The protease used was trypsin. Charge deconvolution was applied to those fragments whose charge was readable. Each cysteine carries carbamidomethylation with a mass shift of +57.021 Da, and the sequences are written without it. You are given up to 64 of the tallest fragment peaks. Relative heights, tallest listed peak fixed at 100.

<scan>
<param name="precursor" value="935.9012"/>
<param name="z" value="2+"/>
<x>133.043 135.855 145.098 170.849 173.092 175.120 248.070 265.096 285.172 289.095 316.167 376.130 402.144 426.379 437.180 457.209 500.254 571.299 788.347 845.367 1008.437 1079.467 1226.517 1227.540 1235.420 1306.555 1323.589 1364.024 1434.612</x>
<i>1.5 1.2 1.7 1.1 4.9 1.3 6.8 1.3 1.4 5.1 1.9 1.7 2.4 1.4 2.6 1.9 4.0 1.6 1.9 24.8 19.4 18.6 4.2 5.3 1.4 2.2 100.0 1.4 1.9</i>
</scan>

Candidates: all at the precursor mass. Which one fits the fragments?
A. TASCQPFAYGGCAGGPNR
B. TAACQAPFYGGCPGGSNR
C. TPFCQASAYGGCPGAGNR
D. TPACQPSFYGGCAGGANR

A - TASCQPFAYGGCAGGPNR.

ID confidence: 99%
Ion assignments: {"C(cam) immonium": 133.043, "a2+": 145.098, "b2+": 173.092, "y1+": 175.120, "int(SC)": 248.070, "int(CQ)": 289.095, "int(PFA)": 316.167, "int(SCQ)": 376.130, "b4-H2O+": 402.144, "y5+": 500.254, "y6+": 571.299, "y8+": 788.347, "y9+": 845.367, "y10+": 1008.437, "y11+": 1079.467, "y12+": 1226.517, "y13-NH3+": 1306.555, "y13+": 1323.589, "y14-NH3+": 1434.612}